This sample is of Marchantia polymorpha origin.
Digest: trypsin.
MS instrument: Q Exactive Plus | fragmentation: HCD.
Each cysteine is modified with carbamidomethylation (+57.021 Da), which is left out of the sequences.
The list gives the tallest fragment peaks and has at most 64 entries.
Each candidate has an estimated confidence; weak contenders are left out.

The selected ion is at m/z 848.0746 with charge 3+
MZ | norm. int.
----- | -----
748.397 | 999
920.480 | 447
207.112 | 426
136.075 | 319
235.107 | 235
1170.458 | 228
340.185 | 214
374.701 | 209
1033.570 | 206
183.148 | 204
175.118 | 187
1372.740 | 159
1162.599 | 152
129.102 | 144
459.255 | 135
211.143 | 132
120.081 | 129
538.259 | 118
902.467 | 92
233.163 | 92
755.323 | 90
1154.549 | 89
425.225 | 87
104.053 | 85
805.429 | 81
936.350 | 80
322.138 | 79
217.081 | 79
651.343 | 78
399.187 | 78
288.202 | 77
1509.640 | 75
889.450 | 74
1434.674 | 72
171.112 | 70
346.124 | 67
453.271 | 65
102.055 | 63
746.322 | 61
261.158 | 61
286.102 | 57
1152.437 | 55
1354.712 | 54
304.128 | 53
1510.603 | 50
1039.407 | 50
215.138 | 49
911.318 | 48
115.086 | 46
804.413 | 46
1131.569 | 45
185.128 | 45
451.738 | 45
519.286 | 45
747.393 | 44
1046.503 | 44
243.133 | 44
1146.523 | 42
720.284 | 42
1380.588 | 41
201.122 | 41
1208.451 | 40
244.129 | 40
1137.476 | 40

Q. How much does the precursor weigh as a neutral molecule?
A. In daltons, 2541.202, from (m/z − 1.00728) × 3.

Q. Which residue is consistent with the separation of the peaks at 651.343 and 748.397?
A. The step is 97.054; proline (P) has residue mass 97.053 and matches it.

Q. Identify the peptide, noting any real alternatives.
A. AYSEEDTDKMPLELATPLSFER [very strong, 99%]

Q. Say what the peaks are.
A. 175.12 = y1, 538.26 = y4, 651.34 = y5, 748.40 = y6, 374.70 = y6++, 425.23 = y7++, 920.48 = y8, 1033.57 = y9, 1162.60 = y10, 1372.74 = y12, 1154.55 = y20++, 235.11 = b2, 322.14 = b3, 911.32 = b8, 1039.41 = b9, 1170.46 = b10, 1380.59 = b12, 1509.64 = b13, 755.32 = b13++, 902.47 = y8-H2O, 451.74 = y8-H2O++, 304.13 = b3-H2O, 1152.44 = b10-H2O, 746.32 = b13-H2O++, 207.11 = a2, 183.15 = int PL-CO, 185.13 = int LA, 201.12 = int LS, 211.14 = int PL, 215.14 = int LE-CO, 217.08 = int SE, 243.13 = int LE, 244.13 = int DK, 340.19 = int PLE, 346.12 = int SEE, 453.27 = int PLEL, 102.06 = Imm-E, 104.05 = Imm-M, 120.08 = Imm-F, 136.08 = Imm-Y

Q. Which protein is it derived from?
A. Protein HGH1 homolog (AXG93_421s1130, A0A176VKY6), residues 240 to 261.

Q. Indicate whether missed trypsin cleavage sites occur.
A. 1; cleavage was missed after K9.

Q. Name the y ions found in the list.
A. y1, y4, y5, y6, y7, y8, y9, y10, y12 and y20.

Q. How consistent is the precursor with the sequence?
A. The calculated m/z comes out at 848.0721, for an error of +2.9 ppm.